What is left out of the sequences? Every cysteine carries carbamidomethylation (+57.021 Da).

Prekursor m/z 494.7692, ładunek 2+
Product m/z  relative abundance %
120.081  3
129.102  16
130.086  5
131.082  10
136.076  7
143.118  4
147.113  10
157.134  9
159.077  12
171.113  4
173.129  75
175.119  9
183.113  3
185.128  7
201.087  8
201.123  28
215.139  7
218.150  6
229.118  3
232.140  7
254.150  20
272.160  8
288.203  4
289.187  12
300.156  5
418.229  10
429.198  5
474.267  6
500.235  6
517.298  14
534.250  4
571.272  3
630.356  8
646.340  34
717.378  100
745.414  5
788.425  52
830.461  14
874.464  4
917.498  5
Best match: ASIAEVEAAK (99%)
Mods: none
Calculated monoisotopic mass: 987.5237 Da
Precursor mass error: +0.2 ppm
Explained intensity: 62%
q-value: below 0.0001
Stretches of unproven order: none
Peaks accounted for:
y1-H2O 129.102
y1-NH3 130.086
a2 131.082
y1 147.113
internal-IA-CO 157.134
b2 159.077
internal-IA 185.128
internal-AE 201.087
y2-NH3 201.123
y2 218.150
internal-EV 229.118
b3-H2O 254.150
b3 272.160
y3 289.187
internal-AEV 300.156
y4 418.229
internal-AEVE 429.198
y5 517.298
y6 646.340
y7 717.378
y8 830.461
y9 917.498

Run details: The sample: organism: human gut microbiota; material: fecal microbes (stool). The peptides come from proteins digested with trypsin. Instrument: Orbitrap Fusion, HCD.